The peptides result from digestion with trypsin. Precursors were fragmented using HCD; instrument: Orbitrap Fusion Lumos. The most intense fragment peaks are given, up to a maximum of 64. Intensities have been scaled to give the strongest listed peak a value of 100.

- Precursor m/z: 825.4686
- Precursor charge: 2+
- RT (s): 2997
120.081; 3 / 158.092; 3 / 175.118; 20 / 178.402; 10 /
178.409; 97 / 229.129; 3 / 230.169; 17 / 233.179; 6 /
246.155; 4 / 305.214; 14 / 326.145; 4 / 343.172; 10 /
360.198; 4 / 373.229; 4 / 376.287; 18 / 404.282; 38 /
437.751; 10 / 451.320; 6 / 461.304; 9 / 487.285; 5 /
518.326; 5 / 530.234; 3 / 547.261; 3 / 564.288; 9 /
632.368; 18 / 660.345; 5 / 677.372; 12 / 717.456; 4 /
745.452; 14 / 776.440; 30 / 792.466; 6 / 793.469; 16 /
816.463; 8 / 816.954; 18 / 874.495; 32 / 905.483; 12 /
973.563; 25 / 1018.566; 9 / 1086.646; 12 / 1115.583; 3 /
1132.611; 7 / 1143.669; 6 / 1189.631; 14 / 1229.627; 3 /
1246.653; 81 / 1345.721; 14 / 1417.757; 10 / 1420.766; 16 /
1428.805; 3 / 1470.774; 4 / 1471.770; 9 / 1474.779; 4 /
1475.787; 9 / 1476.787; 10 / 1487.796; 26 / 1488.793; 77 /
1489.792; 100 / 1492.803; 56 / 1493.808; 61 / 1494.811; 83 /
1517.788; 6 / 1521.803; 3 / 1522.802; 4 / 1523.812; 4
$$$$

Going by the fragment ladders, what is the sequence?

The precursor's neutral mass is 1648.923 Da, given m/z 825.4686 and charge 2+.

With water plus a proton (19.018) as the starting point, the y ladder from the C-terminus reads:
y1 175.118: +156.100 = R
y2 246.155: +71.037 = A
y3 360.198: +114.043 = N
y5 564.288: +204.090 = tentatively F + G, order unknown
y6 677.372: +113.084 = L/I
y7 776.440: +99.068 = V
y8 905.483: +129.043 = E
y9 1018.566: +113.083 = L/I
y10 1132.611: +114.045 = N
y11 1189.631: +57.020 = G
y12 1246.653: +57.022 = G
Delta (MH+ - last y): 403.28 = V with the terminal +304.21

b series, N-terminal residue first, counted from a proton (1.007):
b1 404.282: +403.275 = V with the terminal +304.21
b2 461.304: +57.022 = G
b3 518.326: +57.022 = G
b4 632.368: +114.042 = N
b5 745.452: +113.084 = L/I
b6 874.495: +129.043 = E
b7 973.563: +99.068 = V
b8 1086.646: +113.083 = L/I
b9 1143.669: +57.023 = G

b 1143.669 plus y 360.198 differs from the neutral mass plus two protons by 147.07 = F

The matched peptide is (+304.21)-VGGNIEVLGFNAR, calculated mass 1648.922 Da. The mass differences alone cannot distinguish L from I.

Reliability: 0.99
Assigned peaks: [(175.118, "y(1)"), (246.155, "y(2)"), (360.198, "y(3)"), (564.288, "y(5)"), (677.372, "y(6)"), (776.440, "y(7)"), (905.483, "y(8)"), (1018.566, "y(9)"), (1132.611, "y(10)"), (1189.631, "y(11)"), (1246.653, "y(12)"), (404.282, "b(1)"), (461.304, "b(2)"), (518.326, "b(3)"), (632.368, "b(4)"), (745.452, "b(5)"), (874.495, "b(6)"), (973.563, "b(7)"), (1086.646, "b(8)"), (1143.669, "b(9)"), (158.092, "y(1)-NH3"), (229.129, "y(2)-NH3"), (343.172, "y(3)-NH3"), (547.261, "y(5)-NH3"), (660.345, "y(6)-NH3"), (1115.583, "y(10)-NH3"), (1229.627, "y(12)-NH3"), (376.287, "a(1)"), (717.456, "a(5)"), (816.463, "parent-H2O^2"), (816.954, "parent-NH3^2"), (120.081, "imm F"), (305.214, "whole tag")]